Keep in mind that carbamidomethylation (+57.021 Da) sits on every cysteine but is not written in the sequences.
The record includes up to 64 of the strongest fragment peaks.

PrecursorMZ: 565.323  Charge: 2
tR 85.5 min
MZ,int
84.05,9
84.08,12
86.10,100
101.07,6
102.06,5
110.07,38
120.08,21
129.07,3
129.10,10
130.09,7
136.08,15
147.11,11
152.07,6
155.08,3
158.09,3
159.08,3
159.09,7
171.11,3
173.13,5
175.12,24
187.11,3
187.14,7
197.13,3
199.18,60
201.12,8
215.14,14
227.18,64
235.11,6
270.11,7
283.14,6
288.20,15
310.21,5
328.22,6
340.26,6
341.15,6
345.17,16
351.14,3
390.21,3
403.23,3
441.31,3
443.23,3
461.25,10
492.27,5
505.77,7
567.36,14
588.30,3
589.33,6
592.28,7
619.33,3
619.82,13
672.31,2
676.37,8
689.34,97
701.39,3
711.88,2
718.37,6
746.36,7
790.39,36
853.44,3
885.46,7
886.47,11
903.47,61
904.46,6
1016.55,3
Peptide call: ILLTPMAAGSR
Confidence: very high
Could also be: none found
Formula: C49H88N14O14S
Theoretical neutral mass: 1128.6325 Da
Explained intensity: 64%
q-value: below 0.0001
Source protein: Collagen alpha-1(XII) chain (Col12a1, Q60847)
Position in protein: 366-376
Precursor neutral mass: 1128.631 Da
Ions assigned: 86.10 Imm-L/I; 101.07 int(AG-CO); 129.07 int(AG); 158.09 y1-NH3; 175.12 y1; 187.14 int(LT-CO); 197.13 int(LT-H2O); 199.18 a2; 215.14 int(LT); 227.18 b2; 310.21 int(LLT-H2O); 328.22 int(LLT); 340.26 b3; 345.17 y7++; 390.21 y4; 441.31 b4; 443.23 y5-H2O; 461.25 y5; 592.28 y6; 689.34 y7; 790.39 y8; 885.46 y9-H2O; 903.47 y9; 1016.55 y10

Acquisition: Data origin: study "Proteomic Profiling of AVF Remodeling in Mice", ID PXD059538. The material is from Mus musculus. Conditions of this sample: material: inferior vena cava tissue; time: postoperative day 7. Enzyme: trypsin. The mass spectrometer was Q Exactive HF.